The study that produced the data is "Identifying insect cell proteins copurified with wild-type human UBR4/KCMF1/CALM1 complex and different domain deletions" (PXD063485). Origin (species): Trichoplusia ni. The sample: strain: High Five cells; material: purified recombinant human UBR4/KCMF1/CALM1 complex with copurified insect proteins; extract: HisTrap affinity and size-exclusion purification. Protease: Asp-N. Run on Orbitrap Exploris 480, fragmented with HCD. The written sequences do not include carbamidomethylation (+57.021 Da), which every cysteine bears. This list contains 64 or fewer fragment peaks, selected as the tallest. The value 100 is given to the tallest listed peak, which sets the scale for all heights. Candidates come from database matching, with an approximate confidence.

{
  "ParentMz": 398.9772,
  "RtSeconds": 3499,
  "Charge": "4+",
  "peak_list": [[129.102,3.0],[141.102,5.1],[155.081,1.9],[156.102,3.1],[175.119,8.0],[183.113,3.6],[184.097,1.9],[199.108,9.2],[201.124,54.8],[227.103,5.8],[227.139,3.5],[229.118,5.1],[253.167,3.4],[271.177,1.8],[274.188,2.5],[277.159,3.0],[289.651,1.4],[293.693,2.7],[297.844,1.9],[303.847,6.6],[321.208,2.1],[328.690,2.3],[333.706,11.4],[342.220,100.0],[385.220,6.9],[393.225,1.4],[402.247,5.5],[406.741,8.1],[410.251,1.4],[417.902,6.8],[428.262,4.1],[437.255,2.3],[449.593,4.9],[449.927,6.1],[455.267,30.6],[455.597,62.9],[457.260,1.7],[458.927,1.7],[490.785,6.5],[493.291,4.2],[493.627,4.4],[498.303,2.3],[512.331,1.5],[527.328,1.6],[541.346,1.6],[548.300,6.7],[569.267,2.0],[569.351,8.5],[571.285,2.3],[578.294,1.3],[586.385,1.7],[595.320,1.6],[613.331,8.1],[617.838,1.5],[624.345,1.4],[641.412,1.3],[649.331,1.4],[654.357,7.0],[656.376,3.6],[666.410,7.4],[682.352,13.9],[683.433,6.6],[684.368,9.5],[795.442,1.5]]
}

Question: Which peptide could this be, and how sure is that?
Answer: DLLRDAPEPGVRVR, very strong, 99%

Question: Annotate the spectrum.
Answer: internal PG 155.081, y1 175.119, internal PE-CO 199.108, a2 201.124, internal PE 227.103, b2 229.118, y2 274.188, y5(2+) 293.693, y8(3+) 303.847, y6-NH3(2+) 333.706, y6(2+) 342.220, internal LRD 385.220, y7(2+) 406.741, internal PGVR 410.251, y11(3+) 417.902, y8(2+) 455.267, y12(3+) 455.597, y9(2+) 490.785, y13(3+) 493.291, y13(3+)+i 493.627, b4 498.303, y4-NH3 512.331, y10(2+) 548.300, y5-NH3 569.351, y5 586.385, b5-H2O 595.320, b5 613.331, y11-NH3(2+) 617.838, a6 656.376, y6-NH3 666.410, y6 683.433, b6 684.368, y7-NH3 795.442

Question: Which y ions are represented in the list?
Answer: y1, y2, y5, y6, y7, y8, y9, y10, y11, y12 and y13.

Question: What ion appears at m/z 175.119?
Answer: That peak, m/z 175.119, is y1: the last residue (R), charge 1+.

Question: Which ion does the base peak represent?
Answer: The ion observed at m/z 342.220 is y6(2+). It represents the last 6 residues (PGVRVR), charge 2+.